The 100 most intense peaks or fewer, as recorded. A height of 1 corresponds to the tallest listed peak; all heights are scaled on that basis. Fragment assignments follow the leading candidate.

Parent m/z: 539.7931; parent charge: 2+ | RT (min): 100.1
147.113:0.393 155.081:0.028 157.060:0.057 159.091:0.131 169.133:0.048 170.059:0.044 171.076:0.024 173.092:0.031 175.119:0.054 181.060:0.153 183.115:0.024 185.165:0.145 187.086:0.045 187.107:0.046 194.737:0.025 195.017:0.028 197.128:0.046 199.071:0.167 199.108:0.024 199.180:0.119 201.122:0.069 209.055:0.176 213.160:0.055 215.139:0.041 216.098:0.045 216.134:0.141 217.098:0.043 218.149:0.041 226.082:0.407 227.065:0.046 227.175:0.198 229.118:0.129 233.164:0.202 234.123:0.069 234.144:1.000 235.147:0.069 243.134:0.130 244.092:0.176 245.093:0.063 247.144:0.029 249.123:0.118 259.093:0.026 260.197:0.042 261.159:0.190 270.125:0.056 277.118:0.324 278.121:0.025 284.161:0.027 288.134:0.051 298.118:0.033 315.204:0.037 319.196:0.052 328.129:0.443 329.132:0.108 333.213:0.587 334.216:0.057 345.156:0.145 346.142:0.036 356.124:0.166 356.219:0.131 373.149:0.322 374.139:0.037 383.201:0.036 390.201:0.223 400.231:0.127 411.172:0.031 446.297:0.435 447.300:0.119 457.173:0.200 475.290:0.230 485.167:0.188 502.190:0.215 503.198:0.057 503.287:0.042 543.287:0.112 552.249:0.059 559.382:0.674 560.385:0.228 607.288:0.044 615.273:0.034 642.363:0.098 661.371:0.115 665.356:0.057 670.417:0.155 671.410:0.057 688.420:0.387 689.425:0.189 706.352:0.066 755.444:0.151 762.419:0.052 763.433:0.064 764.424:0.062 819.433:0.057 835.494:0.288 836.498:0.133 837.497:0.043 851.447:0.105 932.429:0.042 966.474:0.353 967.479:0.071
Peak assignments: 234.144 [y2]; 559.382 [y5]; 333.213 [y3]; 446.297 [y4]; 226.082 [b2-18]; 147.113 [y1]; 688.420 [y6]; 277.118 [int(FE)]; 373.149 [b3-18]; 835.494 [y7]; 560.385 [y5 13C]; 390.201 [int(FEL)]; 502.190 [b4-18]; 227.175 [int(LL)]; 689.425 [y6 13C]; 244.092 [b2]; 670.417 [y6-18]; 185.165 [int(LV-28)]; 216.134 [y2-18]; 836.498 [y7 13C]; 356.219 [int(ELL)]; 243.134 [int(EL)]; 447.300 [y4 13C]; 199.180 [int(LL-28)]; 249.123 [int(FE-28)]; 235.147 [y2 13C]; 245.093 [b2 13C]; 334.216 [y3 13C]; 503.198 [b4-18 13C]; 213.160 [int(LV)]; 227.065 [b2-17]; 187.107 [int(VS)]; 216.098 [a2]; 837.497 [y7 13C2]; 503.287 [int(FELL)]; 215.139 [y4-17^2]; 315.204 [y3-18]; 615.273 [b5-18]; 278.121 [int(FE) 13C]
First choice: ENFELLVSK
Assignment confidence: almost certain
Modified residues: none; Formula: C49H79N11O16; Explained intensity: 59%; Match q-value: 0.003; Protein match: Large ribosomal subunit assembly factor BipA (bipA, A0A150WCS3); Residues: 378-386; Protein's organism: Bdellovibrio bacteriovorus; Order not fixed by the main ion series: E1-N2

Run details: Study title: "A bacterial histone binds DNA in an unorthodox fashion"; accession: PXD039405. Sample conditions: organism: Bdellovibrio bacteriovorus; material: cells; extract: whole cell extract; method: Q Exactive, HCD, 120 min gradient. The sample was digested using trypsin. Precursor fragmentation: HCD.